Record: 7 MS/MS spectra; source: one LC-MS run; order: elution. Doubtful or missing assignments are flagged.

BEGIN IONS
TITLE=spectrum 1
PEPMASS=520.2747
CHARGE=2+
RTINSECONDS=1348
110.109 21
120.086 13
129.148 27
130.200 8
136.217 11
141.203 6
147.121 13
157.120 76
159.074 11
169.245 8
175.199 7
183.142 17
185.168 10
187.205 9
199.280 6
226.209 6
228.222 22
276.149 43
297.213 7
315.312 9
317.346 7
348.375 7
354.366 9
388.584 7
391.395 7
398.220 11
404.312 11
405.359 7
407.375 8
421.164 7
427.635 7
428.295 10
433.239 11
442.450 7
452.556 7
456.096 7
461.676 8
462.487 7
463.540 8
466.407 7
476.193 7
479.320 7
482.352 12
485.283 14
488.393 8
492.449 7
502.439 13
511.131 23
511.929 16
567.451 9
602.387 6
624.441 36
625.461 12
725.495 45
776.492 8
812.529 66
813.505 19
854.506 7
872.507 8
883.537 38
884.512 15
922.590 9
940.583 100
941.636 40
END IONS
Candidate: none found

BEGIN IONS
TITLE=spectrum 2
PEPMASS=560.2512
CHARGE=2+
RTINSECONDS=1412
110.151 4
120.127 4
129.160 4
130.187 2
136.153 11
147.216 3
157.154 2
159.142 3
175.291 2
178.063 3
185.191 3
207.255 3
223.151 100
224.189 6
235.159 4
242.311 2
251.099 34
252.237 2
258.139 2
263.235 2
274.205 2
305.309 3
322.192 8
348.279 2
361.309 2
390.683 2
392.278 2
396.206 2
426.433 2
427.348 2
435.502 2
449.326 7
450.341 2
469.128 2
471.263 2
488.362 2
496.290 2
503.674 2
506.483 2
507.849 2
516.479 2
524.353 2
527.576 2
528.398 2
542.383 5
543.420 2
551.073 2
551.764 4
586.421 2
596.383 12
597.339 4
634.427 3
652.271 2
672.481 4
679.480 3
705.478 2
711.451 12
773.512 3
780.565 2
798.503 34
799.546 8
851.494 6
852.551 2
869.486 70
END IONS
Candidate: unidentified

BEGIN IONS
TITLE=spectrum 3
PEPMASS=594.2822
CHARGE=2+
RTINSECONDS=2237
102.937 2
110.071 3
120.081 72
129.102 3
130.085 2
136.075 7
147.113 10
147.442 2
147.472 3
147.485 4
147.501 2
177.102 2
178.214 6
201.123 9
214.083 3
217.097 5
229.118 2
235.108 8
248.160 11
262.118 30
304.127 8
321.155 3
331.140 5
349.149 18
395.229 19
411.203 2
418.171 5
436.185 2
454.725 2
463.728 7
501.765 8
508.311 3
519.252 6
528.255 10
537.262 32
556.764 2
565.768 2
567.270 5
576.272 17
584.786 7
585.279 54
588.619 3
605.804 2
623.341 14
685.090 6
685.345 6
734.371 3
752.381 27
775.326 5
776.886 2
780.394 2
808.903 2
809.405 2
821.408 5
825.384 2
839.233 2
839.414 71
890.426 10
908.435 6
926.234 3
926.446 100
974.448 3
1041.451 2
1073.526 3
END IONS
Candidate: unassigned

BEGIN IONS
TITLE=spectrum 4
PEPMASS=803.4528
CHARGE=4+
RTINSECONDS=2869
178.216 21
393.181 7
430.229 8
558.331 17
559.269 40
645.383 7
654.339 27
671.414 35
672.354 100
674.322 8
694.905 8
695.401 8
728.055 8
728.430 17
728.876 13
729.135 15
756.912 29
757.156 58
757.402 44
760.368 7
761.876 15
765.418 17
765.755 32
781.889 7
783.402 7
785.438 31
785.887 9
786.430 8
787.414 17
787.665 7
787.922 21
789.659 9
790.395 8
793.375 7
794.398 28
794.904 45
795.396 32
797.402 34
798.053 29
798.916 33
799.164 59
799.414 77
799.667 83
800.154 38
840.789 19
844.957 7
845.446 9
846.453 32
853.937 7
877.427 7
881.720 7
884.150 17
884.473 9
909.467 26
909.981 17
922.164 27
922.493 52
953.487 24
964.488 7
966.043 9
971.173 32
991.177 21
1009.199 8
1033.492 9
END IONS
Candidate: no confident match

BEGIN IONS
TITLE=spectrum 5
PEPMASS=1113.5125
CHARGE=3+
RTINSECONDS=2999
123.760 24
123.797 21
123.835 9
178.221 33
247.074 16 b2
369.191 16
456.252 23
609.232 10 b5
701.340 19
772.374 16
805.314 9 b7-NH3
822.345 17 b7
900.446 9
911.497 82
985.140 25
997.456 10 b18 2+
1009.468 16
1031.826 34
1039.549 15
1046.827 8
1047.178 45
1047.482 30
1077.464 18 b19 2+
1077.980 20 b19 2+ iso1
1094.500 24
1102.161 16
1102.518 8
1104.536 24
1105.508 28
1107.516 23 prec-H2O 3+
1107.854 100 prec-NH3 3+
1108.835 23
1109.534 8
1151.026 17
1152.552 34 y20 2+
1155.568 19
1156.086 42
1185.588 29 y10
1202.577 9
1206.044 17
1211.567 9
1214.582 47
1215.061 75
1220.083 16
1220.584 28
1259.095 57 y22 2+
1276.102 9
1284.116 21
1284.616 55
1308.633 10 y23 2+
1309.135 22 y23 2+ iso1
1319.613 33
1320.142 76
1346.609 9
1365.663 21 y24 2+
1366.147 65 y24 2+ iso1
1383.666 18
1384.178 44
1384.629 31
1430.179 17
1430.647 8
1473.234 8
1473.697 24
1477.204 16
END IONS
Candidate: MDFSQNVNVSSLSGHNYLC[Carbamidomethyl]PNDWLLNEGK
Confidence: fairly high, 90%
Close rivals: nothing close
Modified residues: carbamidomethylation on C19 | Precursor mass error: +0.7 ppm | Share of listed intensity explained: 28%
Probable second peptide in the scan: LSWWQAQESC[Carbamidomethyl]EQQFGHLALQPPDGVLASR, charge 3, m/z 1113.54; its peaks: b5 701.340, b6 772.374, b7 900.446, y9 911.497, y10 1039.549

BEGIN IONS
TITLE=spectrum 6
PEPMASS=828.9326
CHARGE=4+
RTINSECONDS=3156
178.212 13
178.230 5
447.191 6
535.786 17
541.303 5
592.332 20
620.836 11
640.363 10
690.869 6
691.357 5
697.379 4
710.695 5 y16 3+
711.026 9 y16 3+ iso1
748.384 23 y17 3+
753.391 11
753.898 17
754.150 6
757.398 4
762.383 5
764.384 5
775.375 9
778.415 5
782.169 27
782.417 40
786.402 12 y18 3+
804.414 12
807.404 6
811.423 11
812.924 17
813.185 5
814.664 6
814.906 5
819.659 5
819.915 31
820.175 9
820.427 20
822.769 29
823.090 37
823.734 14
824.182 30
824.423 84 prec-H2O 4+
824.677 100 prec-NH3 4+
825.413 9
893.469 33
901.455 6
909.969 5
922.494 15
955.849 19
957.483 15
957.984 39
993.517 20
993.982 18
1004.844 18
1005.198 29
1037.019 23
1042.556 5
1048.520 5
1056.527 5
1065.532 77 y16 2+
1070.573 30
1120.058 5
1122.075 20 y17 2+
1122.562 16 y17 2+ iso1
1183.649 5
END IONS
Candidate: EETQLLLENLHVYHMNYFLVLRC[Carbamidomethyl]LHK
Confidence: very low, 30%
Close rivals: nothing close

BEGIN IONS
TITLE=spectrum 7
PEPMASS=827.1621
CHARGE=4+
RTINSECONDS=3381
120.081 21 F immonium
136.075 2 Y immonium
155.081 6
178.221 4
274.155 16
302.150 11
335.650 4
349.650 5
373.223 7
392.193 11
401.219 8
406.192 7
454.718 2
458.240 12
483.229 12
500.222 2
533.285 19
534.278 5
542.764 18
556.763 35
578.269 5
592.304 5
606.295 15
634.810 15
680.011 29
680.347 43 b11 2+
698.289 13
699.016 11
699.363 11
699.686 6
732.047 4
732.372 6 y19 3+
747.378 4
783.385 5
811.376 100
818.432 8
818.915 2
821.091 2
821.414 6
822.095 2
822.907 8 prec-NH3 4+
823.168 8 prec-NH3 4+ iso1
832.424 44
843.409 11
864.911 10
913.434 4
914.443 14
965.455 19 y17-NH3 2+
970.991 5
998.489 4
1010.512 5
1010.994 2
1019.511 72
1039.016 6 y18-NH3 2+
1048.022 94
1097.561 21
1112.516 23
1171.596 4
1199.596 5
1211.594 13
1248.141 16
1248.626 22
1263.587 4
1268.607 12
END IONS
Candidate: SWQKIQEPNTFPAILRSMC[Carbamidomethyl]GYQTFFAGK
Confidence: low, 45%
Close rivals: nothing close

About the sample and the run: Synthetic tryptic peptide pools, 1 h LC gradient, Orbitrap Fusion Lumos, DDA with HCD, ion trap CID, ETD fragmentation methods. Conditions of this sample: run type: standard; material: synthetic tryptic peptide pool. For these spectra the fragmentation method was HCD. Sample: chemically synthesised peptides.